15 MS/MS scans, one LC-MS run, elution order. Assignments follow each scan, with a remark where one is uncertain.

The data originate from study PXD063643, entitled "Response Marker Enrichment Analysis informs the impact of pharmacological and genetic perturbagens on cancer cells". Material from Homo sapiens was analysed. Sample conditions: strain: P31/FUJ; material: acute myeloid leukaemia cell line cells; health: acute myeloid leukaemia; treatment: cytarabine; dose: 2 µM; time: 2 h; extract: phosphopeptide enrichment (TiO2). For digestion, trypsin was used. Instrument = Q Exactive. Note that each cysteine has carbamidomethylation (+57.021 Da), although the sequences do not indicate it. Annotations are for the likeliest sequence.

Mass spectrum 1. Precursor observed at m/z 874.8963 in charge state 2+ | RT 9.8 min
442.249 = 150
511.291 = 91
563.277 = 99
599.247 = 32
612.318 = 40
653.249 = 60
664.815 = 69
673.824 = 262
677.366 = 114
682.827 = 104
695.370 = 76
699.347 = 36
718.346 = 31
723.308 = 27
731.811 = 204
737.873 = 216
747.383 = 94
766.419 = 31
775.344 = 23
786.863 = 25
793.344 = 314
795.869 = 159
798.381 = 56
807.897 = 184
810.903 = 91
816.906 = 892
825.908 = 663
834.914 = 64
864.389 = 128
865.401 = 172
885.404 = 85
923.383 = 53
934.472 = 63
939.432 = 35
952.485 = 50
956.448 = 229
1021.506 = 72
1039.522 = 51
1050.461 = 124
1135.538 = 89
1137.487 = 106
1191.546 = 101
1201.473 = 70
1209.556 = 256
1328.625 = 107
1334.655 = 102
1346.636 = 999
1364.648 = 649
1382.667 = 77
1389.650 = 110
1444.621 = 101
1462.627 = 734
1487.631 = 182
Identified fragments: y7 (798.381), y8 +S (885.404), y9 +A (956.448), b7 (793.344), b8 +A (864.389), b11 +SSV (1137.487), y9-NH3 (939.432), y13-NH3 (1346.636), y13-NH3^2 (673.824), b7-H3PO4 (695.370), b7-H2O (775.344), b11-H3PO4 (1039.522), p-H3PO4^2 (825.908)
First choice: FGT[Phospho]PPGRASSVT[Phospho]RAGK, probability 0.80; else FGT[Phospho]PPGRASS[Phospho]VTRAGK, probability 0.05
The site of the modification is ambiguous.

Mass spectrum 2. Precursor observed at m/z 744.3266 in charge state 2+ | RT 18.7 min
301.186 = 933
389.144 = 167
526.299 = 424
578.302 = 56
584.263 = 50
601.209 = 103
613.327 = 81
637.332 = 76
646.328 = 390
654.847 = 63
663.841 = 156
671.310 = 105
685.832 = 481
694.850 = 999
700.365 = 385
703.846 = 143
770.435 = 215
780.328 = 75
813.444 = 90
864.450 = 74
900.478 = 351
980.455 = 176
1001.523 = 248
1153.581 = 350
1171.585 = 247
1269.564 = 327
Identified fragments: y3 +PGK (301.186), y5 +PQ (526.299), y6 +S (613.327), y7 +S (700.365), y8 +I (813.444), y9 +S (900.478), y10 +T (1001.523), y12 +S[Phospho]T (1269.564), y12-H3PO4 (1171.585), b4-H3PO4 (389.144)
First choice: AM[Oxidation]S[Phospho]TTSISSPQPGK, probability 0.80; else AM[Oxidation]ST[Phospho]TSISSPQPGK, probability 0.20
The site of the modification is ambiguous.

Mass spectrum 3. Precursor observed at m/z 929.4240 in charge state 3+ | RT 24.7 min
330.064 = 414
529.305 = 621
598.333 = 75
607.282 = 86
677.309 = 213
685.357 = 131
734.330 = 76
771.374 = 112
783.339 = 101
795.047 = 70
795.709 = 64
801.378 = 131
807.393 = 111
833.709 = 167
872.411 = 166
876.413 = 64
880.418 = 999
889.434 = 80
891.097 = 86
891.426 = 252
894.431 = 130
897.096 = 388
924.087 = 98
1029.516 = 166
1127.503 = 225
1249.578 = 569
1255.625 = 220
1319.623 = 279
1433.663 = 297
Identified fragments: y5 (529.305), y7 +SS[Phospho] (783.339), y10 +SEK (1127.503), y12^2 +PE (677.309), y13^2 +N (734.330), y23^3 (833.709), b8 (807.393), b9 +S (894.431), b13 (1319.623), b14 +N (1433.663), y6-H3PO4 (598.333), y7-H3PO4 (685.357), y10-H3PO4 (1029.516), y12-H3PO4 (1255.625), b9-H2O (876.413), int(PLDHGS) (607.282)
First choice: SSLPLDHGSPAQENPESEKSS[Phospho]PAVSR, probability 0.85; else SSLPLDHGSPAQENPESEKS[Phospho]SPAVSR, probability 0.05
The site of the modification is ambiguous.
PTMs: phosphorylation on S21
Elemental formula: C112H181N34O47P
Mass error: -1.9 ppm
Stretches of unproven order: S1-L3, P4-G8, P10-E13, P15-E16, S17-K19, S20-S21, P22-R26

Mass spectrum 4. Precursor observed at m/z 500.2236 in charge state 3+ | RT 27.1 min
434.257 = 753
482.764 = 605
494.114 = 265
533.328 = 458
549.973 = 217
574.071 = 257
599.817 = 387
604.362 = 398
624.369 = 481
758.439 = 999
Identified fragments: y4 (434.257), y5 +V (533.328), y6 +A (604.362), y8 +PG (758.439), y10-H3PO4^2 (482.764), y12-H3PO4^2 (599.817)
First choice: DSFSHS[Phospho]PGAVSSLK, probability 0.85
PTMs: phosphorylation on S6
Elemental formula: C61H96N17O25P
Mass error: -0.7 ppm
Stretches of unproven order: D1-S6, P7-G8, S11-K14

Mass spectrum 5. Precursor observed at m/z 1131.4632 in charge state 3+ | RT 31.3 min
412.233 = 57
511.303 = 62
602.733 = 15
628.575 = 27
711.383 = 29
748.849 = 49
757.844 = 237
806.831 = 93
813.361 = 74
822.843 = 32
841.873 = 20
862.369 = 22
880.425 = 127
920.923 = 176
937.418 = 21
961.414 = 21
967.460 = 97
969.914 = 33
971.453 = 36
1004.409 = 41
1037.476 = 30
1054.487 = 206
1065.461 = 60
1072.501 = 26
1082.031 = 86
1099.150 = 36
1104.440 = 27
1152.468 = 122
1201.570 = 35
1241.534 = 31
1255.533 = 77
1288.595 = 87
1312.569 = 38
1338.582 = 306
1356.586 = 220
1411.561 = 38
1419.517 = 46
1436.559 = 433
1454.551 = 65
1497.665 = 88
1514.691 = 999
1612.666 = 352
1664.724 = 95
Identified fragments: y3 +HQK (412.233), y4 +V (511.303), y10 (1152.468), y14 (1612.666), y14^2 (806.831), y17^2 +PTQ (969.914), y23^2 (1312.569), b13 (1454.551), y8-H3PO4 (880.425), y9-H3PO4 (967.460), y10-H3PO4 (1054.487), y11-H3PO4 (1201.570), y12-H3PO4 (1288.595), y14-H3PO4 (1514.691), y14-H3PO4^2 (757.844), y17-H3PO4^2 (920.923), y17-NH3^2 (961.414), y18-H3PO4^2 (971.453), b11-H2O^2 (602.733), b12-H3PO4 (1255.533), b13-H3PO4 (1356.586), b13-H2O (1436.559), b16-H3PO4^2 (841.873)
First choice: TNS[Phospho]DSALHQSTMTPTQPESFSSGS[Phospho]QDVHQK, probability 0.20; else TNSDS[Phospho]ALHQSTMTPTQPESFSSGS[Phospho]QDVHQK, probability 0.20; else T[Phospho]NSDSALHQSTMTPTQPESFSSGS[Phospho]QDVHQK, probability 0.20
The site of the modification is ambiguous.

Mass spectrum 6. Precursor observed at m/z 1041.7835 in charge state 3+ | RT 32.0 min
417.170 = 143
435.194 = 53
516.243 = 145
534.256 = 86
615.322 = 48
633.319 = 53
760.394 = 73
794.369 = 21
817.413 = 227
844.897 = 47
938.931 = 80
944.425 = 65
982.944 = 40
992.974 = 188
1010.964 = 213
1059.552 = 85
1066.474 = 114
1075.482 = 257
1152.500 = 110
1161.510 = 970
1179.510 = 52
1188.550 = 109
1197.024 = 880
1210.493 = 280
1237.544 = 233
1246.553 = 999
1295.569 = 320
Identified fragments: y8 (760.394), y9 +G (817.413), y11 +NK (1059.552), y25^2 (1210.493), y27^2 +VA (1295.569), b4 (435.194), b5 +V (534.256), b6 +V (633.319), y17-H3PO4^2 (794.369), y18-H3PO4^2 (844.897), y20-H3PO4^2 (938.931), y22-H3PO4^2 (1010.964), y23-H3PO4^2 (1075.482), y25-H3PO4^2 (1161.510), y26-H3PO4^2 (1197.024), y27-H3PO4^2 (1246.553), b4-H2O (417.170), b5-H2O (516.243), b6-H2O (615.322)
First choice: ADFTVVAGDEGSSTTGGSS[Phospho]EENKGPSGSAVSR, probability 0.35; else ADFTVVAGDEGSSTTGGS[Phospho]SEENKGPSGSAVSR, probability 0.35; else ADFTVVAGDEGSSTT[Phospho]GGSSEENKGPSGSAVSR, probability 0.10
The site of the modification is ambiguous.

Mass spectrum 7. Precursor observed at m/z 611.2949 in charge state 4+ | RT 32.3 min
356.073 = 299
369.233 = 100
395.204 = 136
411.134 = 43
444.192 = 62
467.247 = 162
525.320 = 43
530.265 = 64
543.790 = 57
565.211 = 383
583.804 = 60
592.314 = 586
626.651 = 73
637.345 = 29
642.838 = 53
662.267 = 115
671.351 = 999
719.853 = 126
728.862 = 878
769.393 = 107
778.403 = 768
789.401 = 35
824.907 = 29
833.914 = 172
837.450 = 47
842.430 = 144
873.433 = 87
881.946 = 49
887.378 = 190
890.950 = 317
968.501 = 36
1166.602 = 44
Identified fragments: y4 (525.320), y9^2 (543.790), y10^2 +P (592.314), y11^2 +T (642.838), y12^2 +G (671.351), y13^2 +D (728.862), y14^2 +V (778.403), y15^2 +Q (842.430), y16^2 +P (890.950), y17^3 +P (626.651), b3 +SRS[Phospho] (411.134), b5 +PG (565.211), b6 +P (662.267), b8 +PQ (887.378), b8^2 (444.192), y5-NH3 (637.345), y7-NH3 (837.450), y8-NH3 (968.501), y10-NH3 (1166.602), y10-NH3^2 (583.804), y13-H2O^2 (719.853), y14-H2O^2 (769.393), y15-NH3^2 (833.914), y16-H2O^2 (881.946), b8-H3PO4 (789.401), b8-H3PO4^2 (395.204), int(PTMSL) (530.265)
First choice: SRS[Phospho]PGPPQVDGTPTMSLERPPR, probability 0.85; else S[Phospho]RSPGPPQVDGTPTMSLERPPR, probability 0.15
The site of the modification is ambiguous.
PTMs: phosphorylation on S3
Elemental formula: C99H165N32O36PS
Mass error: -0.7 ppm
Stretches of unproven order: S1-S3, P4-G5, T14-E18, R19-R22

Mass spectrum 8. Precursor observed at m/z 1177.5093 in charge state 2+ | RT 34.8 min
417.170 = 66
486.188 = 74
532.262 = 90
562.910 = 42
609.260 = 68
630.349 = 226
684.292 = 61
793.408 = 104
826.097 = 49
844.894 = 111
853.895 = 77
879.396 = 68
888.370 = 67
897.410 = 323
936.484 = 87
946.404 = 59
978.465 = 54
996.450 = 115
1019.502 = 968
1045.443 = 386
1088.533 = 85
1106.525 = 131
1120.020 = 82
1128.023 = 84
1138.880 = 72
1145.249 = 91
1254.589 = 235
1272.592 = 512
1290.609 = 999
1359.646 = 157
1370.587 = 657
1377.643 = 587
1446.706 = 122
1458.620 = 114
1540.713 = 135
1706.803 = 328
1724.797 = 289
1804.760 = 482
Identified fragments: y6 (630.349), y7 +Y (793.408), y9 +PE (1019.502), y10 +S (1106.525), y12 +PS (1290.609), y13 +S (1377.643), y14 +Y (1540.713), y16 +PS[Phospho] (1804.760), y17^2 +S (946.404), y19^2 +PT (1045.443), y10-H2O (1088.533), y12-H2O (1272.592), y13-H2O (1359.646), y16-H3PO4 (1706.803), y16-H3PO4^2 (853.895), y17-H3PO4^2 (897.410), y19-H3PO4^2 (996.450), b8-H3PO4 (879.396)
First choice: YTPTSPS[Phospho]YSPSSPEYTPTSPK, probability 0.70; else YTPTS[Phospho]PSYSPSSPEYTPTSPK, probability 0.25
The site of the modification is ambiguous.

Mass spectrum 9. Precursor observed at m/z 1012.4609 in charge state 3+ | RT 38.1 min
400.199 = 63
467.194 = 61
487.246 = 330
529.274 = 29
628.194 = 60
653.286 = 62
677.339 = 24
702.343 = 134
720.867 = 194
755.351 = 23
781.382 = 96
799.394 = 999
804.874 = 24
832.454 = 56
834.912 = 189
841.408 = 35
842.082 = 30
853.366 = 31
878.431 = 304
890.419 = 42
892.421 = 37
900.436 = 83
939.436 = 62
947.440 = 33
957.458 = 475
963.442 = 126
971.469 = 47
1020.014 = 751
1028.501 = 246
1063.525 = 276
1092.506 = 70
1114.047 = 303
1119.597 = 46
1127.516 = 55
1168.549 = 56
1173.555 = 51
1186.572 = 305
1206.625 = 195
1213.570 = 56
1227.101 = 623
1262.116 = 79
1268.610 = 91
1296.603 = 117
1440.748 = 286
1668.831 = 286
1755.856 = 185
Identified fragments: y8 (832.454), y11 +SSI (1119.597), y12 +S (1206.625), y14 +PH (1440.748), y14^2 (720.867), y16 +PM (1668.831), y16^2 (834.912), y17 +S (1755.856), y17^2 (878.431), y19^2 +SV (971.469), y20^2 +P (1020.014), y21^2 +S (1063.525), y22^2 +T (1114.047), y24^2 +PE (1227.101)
First choice: NVDSS[Phospho]PETSPSVSPMPHSSSIANLQTASK, probability 0.70; else NVDS[Phospho]SPETSPSVSPMPHSSSIANLQTASK, probability 0.20
The site of the modification is ambiguous.

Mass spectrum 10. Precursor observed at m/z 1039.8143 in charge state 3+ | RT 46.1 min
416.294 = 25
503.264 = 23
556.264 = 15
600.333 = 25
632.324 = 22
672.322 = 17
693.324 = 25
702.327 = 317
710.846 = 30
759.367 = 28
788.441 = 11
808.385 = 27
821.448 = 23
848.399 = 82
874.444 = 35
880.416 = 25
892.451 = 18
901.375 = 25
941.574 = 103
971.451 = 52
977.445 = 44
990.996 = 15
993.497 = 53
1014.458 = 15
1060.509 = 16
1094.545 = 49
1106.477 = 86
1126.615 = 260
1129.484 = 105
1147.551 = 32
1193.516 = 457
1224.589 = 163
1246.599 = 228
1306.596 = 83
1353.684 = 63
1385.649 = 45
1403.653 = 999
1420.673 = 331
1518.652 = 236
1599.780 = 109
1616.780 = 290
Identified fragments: y5 (632.324), y7 +SE (848.399), y8 +E (977.445), y9 +E (1106.477), y10 +S (1193.516), y11 +I (1306.596), y12 +P (1403.653), y12^2 (702.327), y14 +PV (1599.780), b9 (880.416), b10 +I (993.497), b11 +T (1094.545), b15 (1518.652), y12-H2O (1385.649), y12-H2O^2 (693.324), b15-H3PO4 (1420.673), b15-H3PO4^2 (710.846), b16-H3PO4^2 (759.367), b17-H3PO4 (1616.780), int(PISEE) (556.264)
First choice: SSVSDAPVHITAS[Phospho]GEPVPISEESEELDQK, probability 0.85
PTMs: phosphorylation on S13
Elemental formula: C128H206N33O55P
Mass error: +4.4 ppm
Stretches of unproven order: S1-H9, A12-E15, P16-V17, S23-E24, E25-K29

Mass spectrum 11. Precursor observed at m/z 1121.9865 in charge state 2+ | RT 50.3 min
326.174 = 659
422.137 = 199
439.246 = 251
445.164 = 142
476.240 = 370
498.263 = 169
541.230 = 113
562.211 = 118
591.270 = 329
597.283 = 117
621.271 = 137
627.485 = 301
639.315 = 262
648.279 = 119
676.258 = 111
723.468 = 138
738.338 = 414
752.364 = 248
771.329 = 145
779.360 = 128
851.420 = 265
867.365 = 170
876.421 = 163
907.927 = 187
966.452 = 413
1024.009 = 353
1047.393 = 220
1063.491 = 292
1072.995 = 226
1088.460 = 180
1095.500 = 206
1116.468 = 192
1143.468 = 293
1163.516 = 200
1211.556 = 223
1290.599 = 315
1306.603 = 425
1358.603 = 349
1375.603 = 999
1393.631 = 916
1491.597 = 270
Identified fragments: y4 (476.240), y5 +D (591.270), y6 +F (738.338), y7 +L (851.420), y8 +D (966.452), y9 +E (1095.500), y12 +ST[Phospho]Q (1491.597), y11-H3PO4 (1306.603), y12-H3PO4 (1393.631), p-H3PO4^2 (1072.995), int(DQSN) (445.164)
First choice: SPEPEVLST[Phospho]QEDLFDQSNK, probability 0.50; else SPEPEVLS[Phospho]TQEDLFDQSNK, probability 0.35
The site of the modification is ambiguous.

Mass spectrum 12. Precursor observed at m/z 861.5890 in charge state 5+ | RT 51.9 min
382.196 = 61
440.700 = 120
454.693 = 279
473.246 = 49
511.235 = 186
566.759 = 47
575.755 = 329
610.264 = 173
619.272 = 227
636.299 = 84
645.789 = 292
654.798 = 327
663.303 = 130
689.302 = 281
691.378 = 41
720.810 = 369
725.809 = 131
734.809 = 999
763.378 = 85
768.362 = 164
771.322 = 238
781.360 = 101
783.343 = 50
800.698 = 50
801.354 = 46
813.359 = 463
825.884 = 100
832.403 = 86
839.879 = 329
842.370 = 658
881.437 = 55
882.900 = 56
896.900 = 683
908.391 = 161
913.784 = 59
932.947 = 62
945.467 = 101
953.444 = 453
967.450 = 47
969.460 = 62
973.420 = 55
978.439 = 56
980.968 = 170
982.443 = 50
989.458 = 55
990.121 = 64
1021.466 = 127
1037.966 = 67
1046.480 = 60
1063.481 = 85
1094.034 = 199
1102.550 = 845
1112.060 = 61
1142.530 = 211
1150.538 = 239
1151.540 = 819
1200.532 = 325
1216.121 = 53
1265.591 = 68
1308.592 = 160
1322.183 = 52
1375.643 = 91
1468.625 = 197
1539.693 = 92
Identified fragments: y6 (763.378), y6^2 (382.196), b7 (771.322), b8 +H (908.391), b8^2 (454.693), b9 +L (1021.466), b9^2 (511.235), b10^2 +E (575.755), b11^2 +S (619.272), b12 +A (1308.592), b12^2 (654.798), b13 +C (1468.625), b13^2 (734.809), b14^2 +P (783.343), b15^2 +L (839.879), b16^2 +N (896.900), b17^2 +L (953.444), y7-H3PO4 (832.403), y8-H3PO4^2 (473.246), b10-H2O^2 (566.759), b11-H2O^2 (610.264), b12-H2O^2 (645.789), b13-H2O^2 (725.809)
First choice: DREGPTDHLESACPLNLPLQNNHTAADMYLS[Phospho]PVRS[Phospho]PK, probability 0.80; else DREGPTDHLESACPLNLPLQNNHTAADMY[Phospho]LSPVRS[Phospho]PK, probability 0.05
The site of the modification is ambiguous.

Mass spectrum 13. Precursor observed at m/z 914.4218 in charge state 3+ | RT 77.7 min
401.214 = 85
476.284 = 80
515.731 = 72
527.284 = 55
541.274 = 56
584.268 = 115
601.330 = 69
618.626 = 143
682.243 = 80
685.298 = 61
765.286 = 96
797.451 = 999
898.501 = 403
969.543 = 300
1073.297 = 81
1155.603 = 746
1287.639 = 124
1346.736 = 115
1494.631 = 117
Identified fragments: y3 +EPR (401.214), y5 +SI (601.330), y7 +PV (797.451), y8 +T (898.501), y9 +A (969.543), y11 +GE (1155.603), b6 (682.243), y10-NH3^2 (541.274), b6-H3PO4 (584.268), b7-H3PO4 (765.286)
First choice: TNS[Phospho]AEVT[Phospho]PPVLSVMGEATPVSIEPR, probability 0.35; else T[Phospho]NSAEVT[Phospho]PPVLSVMGEATPVSIEPR, probability 0.25; else TNS[Phospho]AEVTPPVLS[Phospho]VMGEATPVSIEPR, probability 0.15; else T[Phospho]NSAEVTPPVLS[Phospho]VMGEATPVSIEPR, probability 0.10
The site of the modification is ambiguous.

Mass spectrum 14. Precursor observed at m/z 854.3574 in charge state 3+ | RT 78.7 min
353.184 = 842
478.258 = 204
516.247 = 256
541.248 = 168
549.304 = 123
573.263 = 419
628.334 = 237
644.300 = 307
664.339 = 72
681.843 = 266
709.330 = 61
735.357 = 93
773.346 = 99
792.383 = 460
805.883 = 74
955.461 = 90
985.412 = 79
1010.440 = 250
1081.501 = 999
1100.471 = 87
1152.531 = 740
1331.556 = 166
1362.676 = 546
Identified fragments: y4 (478.258), y6 +AD (664.339), y7 +A (735.357), y8 +G (792.383), y9 +Y (955.461), y11-H3PO4 (1081.501), y11-H3PO4^2 (541.248), y12-H3PO4 (1152.531), y14-H3PO4 (1362.676), y14-H3PO4^2 (681.843), b3-H3PO4 (353.184), b4-H3PO4 (516.247), b5-H3PO4 (573.263), b6-H3PO4 (644.300), b7-H3PO4 (773.346), b10-H3PO4 (1100.471)
First choice: [Acetyl]-S[Phospho]LQYGAEETPLAGS[Phospho]YGAADSFPK, probability 0.99
PTMs: acetylation on the N-terminus, phosphorylation on S1 and phosphorylation on S14
Elemental formula: C107H159N25O44P2
Mass error: +2.2 ppm
Stretches of unproven order: S1-S14, A18-D19, S20-K23

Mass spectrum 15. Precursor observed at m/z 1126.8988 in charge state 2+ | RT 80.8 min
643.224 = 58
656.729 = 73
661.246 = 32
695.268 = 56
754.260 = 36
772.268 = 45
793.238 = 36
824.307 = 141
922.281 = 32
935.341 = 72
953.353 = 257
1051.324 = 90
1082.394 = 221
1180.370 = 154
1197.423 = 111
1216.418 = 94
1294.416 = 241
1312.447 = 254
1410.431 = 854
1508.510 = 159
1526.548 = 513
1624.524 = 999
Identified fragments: b6 (793.238), b7 +E (922.281), b8 +E (1051.324), b9 +E (1180.370), b11 +DD (1410.431), b13 +VD (1624.524), b6-H3PO4 (695.268), b7-H3PO4 (824.307), b8-H3PO4 (953.353), b9-H3PO4 (1082.394), b10-H3PO4 (1197.423), b11-H3PO4 (1312.447), b13-H3PO4 (1526.548)
First choice: YFAES[Phospho]DEEEDDVDFAMFN, probability 0.90
PTMs: phosphorylation on S5
Elemental formula: C95H126N19O41PS
Mass error: +0.6 ppm
Stretches of unproven order: Y1-D6, V12-D13, F14-N18